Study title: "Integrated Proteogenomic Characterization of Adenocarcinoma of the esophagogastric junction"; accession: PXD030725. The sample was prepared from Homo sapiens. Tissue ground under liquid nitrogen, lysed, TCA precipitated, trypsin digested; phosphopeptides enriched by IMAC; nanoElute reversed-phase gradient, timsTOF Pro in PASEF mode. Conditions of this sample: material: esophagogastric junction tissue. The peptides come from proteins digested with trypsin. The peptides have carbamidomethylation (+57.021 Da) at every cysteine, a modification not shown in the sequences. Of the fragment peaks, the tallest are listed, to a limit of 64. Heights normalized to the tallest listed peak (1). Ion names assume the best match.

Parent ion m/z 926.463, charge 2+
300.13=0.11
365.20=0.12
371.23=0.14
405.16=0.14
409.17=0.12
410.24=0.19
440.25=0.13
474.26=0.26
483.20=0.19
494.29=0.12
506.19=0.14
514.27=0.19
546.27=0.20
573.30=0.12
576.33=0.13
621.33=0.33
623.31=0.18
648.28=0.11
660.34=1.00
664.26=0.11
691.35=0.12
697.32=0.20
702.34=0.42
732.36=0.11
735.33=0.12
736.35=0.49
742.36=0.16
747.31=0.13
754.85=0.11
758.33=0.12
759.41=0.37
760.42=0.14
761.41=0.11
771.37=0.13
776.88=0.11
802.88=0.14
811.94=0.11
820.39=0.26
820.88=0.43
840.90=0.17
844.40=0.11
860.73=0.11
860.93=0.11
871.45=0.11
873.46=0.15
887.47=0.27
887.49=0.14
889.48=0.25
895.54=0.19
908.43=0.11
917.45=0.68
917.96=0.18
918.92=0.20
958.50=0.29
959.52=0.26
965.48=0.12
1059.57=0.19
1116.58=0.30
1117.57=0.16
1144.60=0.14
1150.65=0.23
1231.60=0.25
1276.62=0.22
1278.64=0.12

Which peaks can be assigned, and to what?
474.26 [y4] | 660.34 [y5] | 759.41 [y6] | 887.47 [y7] | 958.50 [y8] | 1059.57 [y9] | 1116.58 [y10] | 1231.60 [y11] | 776.88 [y14++] | 820.39 [y15++] | 371.23 [b4] | 621.33 [b6] | 736.35 [b7] | 732.36 [y13-H2O++] | 860.93 [y16-H2O++] | 440.25 [b5-H2O] | 917.45 [prec-H2O++] | 917.96 [prec-NH3++] | 409.17 [internal SASY]

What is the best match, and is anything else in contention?
LVSASYDGTAQVWDALR (0.99)

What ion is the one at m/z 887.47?
m/z 887.47: y7, the last 7 residues (QVWDALR), charge 1+.

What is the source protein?
Gem-associated protein 5 (GEMIN5, Q8TEQ6), residues 655 to 671.